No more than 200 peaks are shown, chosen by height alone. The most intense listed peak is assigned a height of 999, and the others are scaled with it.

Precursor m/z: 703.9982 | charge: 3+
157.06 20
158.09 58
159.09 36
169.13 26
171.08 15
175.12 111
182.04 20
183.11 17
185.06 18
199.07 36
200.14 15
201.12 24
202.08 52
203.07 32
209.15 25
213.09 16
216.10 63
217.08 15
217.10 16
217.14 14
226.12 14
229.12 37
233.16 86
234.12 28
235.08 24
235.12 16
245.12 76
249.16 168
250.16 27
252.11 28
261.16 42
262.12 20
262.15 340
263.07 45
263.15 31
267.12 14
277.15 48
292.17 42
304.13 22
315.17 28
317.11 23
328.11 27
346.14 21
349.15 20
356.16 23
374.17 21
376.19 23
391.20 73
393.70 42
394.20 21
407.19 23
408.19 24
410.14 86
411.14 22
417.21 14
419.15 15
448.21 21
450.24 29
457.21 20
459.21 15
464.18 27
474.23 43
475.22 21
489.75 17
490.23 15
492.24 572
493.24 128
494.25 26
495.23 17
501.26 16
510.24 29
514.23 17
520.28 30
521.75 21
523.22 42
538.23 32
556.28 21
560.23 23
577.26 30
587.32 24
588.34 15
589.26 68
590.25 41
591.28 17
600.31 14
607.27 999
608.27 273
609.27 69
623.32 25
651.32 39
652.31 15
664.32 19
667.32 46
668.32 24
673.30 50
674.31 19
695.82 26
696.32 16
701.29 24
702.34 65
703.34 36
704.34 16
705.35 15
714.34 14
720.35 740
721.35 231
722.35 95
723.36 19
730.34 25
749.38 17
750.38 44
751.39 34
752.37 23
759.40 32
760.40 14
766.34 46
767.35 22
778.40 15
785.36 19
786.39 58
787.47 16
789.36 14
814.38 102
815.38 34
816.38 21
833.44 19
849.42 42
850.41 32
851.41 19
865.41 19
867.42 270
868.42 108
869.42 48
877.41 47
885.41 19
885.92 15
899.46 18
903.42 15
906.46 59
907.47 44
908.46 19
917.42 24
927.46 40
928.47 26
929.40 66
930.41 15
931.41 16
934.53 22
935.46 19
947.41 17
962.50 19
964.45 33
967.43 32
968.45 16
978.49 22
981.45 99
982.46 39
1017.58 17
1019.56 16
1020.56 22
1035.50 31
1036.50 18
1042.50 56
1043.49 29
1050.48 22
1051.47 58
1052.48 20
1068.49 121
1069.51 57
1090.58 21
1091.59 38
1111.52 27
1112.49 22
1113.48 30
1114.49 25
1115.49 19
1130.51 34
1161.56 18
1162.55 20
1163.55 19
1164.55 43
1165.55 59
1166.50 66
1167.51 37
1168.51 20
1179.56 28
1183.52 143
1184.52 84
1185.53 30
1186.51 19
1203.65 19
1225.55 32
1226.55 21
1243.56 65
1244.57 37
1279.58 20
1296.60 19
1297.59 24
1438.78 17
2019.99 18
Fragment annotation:
158.09 → y1-NH3
175.12 → y1
185.06 → int. DS-H2O
199.07 → int. DT-H2O
201.12 → int. LD-CO
202.08 → int. SN
203.07 → int. DS
217.08 → int. DT
229.12 → int. LD
233.16 → int. FL-CO
245.12 → y2-NH3
249.16 → a2
250.16 → a2 13C
261.16 → int. FL
262.15 → y2
263.07 → int. DM(ox)
263.15 → y2 13C
277.15 → b2
292.17 → int. YK
317.11 → int. DSN
349.15 → int. SNF
374.17 → y3-NH3
376.19 → int. FLD
391.20 → y3
407.19 → int. YKD
408.19 → int. M(ox)FL
410.14 → int. DM(ox)F
411.14 → int. DM(ox)F 13C
464.18 → int. DSNF
474.23 → y4-H2O
475.22 → y4-NH3
492.24 → y4
493.24 → y4 13C
494.25 → y4 13C2
520.28 → b4
521.75 → b8²⁺
523.22 → int. DM(ox)FL
538.23 → int. KDM(ox)F
589.26 → y5-H2O
607.27 → y5
608.27 → y5 13C
609.27 → y5 13C2
667.32 → b5
668.32 → b5 13C
695.82 → b11²⁺
696.32 → b11²⁺ 13C
702.34 → y6-H2O
703.34 → y6-H2O 13C
720.35 → y6
721.35 → y6 13C
722.35 → y6 13C2
750.38 → b6-CH4SO
751.39 → b6-CH4SO 13C
814.38 → b6
815.38 → b6 13C
816.38 → b6 13C2
867.42 → y7
868.42 → y7 13C
869.42 → y7 13C2
899.46 → a7
917.42 → y15²⁺
927.46 → b7
978.49 → b8-CH4SO
981.45 → y8
982.46 → y8 13C
1042.50 → b8
1050.48 → y9-H2O
1051.47 → y9-NH3
1068.49 → y9
1111.52 → b9-H2O
1112.49 → b9-NH3
1166.50 → y10-NH3
1167.51 → y10-NH3 13C
1168.51 → y10-NH3 13C2
1179.56 → b10-CH4SO
1183.52 → y10
1184.52 → y10 13C
1185.53 → y10 13C2
1225.55 → b10-H2O
1226.55 → b10-H2O 13C
1243.56 → b10
1244.57 → b10 13C
1279.58 → y11-NH3
1296.60 → y11
Best match: IYKDM(ox)FLDSNFLDTESR - 99%
Chemical formula: C93H140N22O32S
Precursor error: +0.1 ppm
Intensity explained: 71%
Backbone bonds with an ion: 14 of 16
Source protein: mitogen-activated protein kinase kinase kinase (MAP3K5, A0A8C0M897)
Protein positions: 388-404
Neutral mass: 2108.973 Da
Residues whose order the peaks leave open: I1-Y2, K3-D4

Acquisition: The sample derives from Canis lupus familiaris. The study asks how oncogenic hepatocytes trigger cell competition through FGF21, and whether S-nitrosylation of ASK1 drives this. This proteomics run maps S-nitrosylated cysteines on FLAG-tagged canine ASK1 from MDCK cells after tetracycline-induced Scrib knockdown. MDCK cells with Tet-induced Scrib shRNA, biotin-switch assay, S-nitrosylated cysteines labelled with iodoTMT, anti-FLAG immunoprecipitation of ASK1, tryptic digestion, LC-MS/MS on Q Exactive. Experimental condition: strain: MDCK; material: cells; genotype: FLAG-tagged ASK1 stable expression with tetracycline-inducible Scrib shRNA; extract: biotin switch, anti-FLAG immunoprecipitation of ASK1, trypsin digest. The sample was digested using trypsin. The mass spectrometer was Q Exactive.